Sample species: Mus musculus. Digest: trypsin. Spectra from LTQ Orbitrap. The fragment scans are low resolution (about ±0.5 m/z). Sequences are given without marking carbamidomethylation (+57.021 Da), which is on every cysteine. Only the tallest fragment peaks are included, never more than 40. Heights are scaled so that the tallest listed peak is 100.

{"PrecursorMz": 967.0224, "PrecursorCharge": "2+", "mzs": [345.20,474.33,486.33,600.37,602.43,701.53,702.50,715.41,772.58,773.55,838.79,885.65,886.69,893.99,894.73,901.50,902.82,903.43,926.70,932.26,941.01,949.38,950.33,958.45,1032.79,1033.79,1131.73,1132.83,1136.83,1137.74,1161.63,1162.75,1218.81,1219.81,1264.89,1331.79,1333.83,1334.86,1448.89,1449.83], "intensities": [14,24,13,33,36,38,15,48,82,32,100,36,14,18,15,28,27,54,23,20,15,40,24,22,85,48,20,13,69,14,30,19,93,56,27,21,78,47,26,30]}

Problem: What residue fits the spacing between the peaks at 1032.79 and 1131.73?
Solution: With a residue mass of 99.07, valine (V) matches the gap of 98.94.

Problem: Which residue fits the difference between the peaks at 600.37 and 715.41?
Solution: Difference 115.04, in line with aspartate (D) (residue mass 115.03).

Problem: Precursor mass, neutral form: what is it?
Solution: Evaluating 2 × (m/z − 1.00728) gives 1932.030 Da.

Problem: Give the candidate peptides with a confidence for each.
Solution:
#1 KEGGLDDSVFIAVKEIGR: 99%

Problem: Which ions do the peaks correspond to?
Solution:
m/z 345.20: y3
m/z 474.33: y4
m/z 602.43: y5
m/z 701.53: y6
m/z 772.58: y7
m/z 885.65: y8
m/z 1032.79: y9
m/z 1131.73: y10
m/z 1218.81: y11
m/z 1333.83: y12
m/z 1448.89: y13
m/z 838.79: y16 2+
m/z 903.43: y17 2+
m/z 600.37: b6
m/z 715.41: b7
m/z 901.50: b9
m/z 1161.63: b11
m/z 1331.79: b13
m/z 702.50: y6 13C
m/z 773.55: y7 13C
m/z 886.69: y8 13C
m/z 1033.79: y9 13C
m/z 1132.83: y10 13C
m/z 1162.75: b11 13C
m/z 1219.81: y11 13C
m/z 1334.86: y12 13C

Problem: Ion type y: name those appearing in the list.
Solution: y3, y4, y5, y6, y7, y8, y9, y10, y11, y12, y13, y16 and y17.

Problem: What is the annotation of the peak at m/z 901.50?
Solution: m/z 901.50 = b9; the first 9 residues (KEGGLDDSV), charge 1+.

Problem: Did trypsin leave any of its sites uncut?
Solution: 2, on the C-terminal side of K1 and K14.